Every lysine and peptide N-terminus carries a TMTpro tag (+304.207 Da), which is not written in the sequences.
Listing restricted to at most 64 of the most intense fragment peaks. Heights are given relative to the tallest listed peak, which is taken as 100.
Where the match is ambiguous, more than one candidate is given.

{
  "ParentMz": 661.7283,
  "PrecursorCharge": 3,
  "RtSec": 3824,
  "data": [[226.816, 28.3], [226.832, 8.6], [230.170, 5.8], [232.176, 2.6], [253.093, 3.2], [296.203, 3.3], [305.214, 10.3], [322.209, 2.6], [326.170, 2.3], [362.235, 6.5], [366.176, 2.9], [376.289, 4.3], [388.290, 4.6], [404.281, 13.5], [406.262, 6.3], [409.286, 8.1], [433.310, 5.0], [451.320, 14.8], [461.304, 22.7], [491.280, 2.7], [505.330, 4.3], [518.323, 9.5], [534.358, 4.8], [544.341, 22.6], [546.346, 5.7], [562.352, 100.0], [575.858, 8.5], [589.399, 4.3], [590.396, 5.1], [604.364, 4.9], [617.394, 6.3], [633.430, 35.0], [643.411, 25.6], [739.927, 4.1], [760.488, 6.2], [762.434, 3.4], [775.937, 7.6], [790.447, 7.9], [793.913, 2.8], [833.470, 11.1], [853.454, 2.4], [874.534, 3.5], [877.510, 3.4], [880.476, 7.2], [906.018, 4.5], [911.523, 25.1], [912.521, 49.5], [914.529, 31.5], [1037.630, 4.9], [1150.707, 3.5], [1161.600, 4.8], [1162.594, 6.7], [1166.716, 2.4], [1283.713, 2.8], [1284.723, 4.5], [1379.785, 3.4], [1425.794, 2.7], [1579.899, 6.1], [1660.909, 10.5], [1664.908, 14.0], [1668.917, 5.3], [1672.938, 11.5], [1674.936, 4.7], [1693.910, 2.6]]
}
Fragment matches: 451.320 y1, 404.281 b1, 833.470 b5, 305.214 cleaved tag, 575.858 y7++, 790.447 y11++, 1579.899 y11, 590.396 y2-NH3, 433.310 y1-H2O, 1037.630 y6, 376.289 a1, 505.330 b2, 739.927 y10++, 1150.707 y7, 1379.785 y9
Rank 1: VTVNDITETVRK - 90%
Calculated mass: 1982.1657 Da; Precursor mass error: -1.3 ppm; Matched intensity: 16%; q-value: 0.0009

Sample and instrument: The proteins were cleaved with trypsin. For these measurements the instrument was Orbitrap Fusion Lumos.